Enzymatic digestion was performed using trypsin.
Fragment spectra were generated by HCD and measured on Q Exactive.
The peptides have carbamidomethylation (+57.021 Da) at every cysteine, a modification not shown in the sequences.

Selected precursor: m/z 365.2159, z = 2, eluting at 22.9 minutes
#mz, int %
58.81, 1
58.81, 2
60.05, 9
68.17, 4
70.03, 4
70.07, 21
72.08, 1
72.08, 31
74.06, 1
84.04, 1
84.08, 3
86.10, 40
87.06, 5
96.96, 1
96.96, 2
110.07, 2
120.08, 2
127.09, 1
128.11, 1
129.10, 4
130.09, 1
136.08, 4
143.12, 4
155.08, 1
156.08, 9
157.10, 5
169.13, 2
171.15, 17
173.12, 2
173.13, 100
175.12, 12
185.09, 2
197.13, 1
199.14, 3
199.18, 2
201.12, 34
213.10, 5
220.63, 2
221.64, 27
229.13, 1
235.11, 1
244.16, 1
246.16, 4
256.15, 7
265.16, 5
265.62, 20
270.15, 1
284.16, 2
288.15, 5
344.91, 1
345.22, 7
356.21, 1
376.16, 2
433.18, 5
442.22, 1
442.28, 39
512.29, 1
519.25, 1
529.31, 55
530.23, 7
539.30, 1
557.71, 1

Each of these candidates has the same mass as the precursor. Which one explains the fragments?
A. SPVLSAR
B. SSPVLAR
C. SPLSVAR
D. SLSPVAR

D

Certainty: 95%
Identified fragments:
- 175.12: y1 +R
- 246.16: y2 +A
- 345.22: y3 +V
- 442.28: y4 +P
- 221.64: y4^2
- 529.31: y5 +S
- 265.16: y5^2
- 201.12: b2 +SL
- 288.15: b3 +S
- 229.13: y2-17
- 256.15: y5-18^2
- 270.15: b3-18
- 60.05: a1
- 173.13: a2
- 356.21: prec-18^2
- 157.10: internal-SP-28
- 169.13: internal-PV-28
- 185.09: internal-SP
- 197.13: internal-PV
- 284.16: internal-SPV
- 70.07: Imm-P
- 72.08: Imm-V
- 86.10: Imm-L/I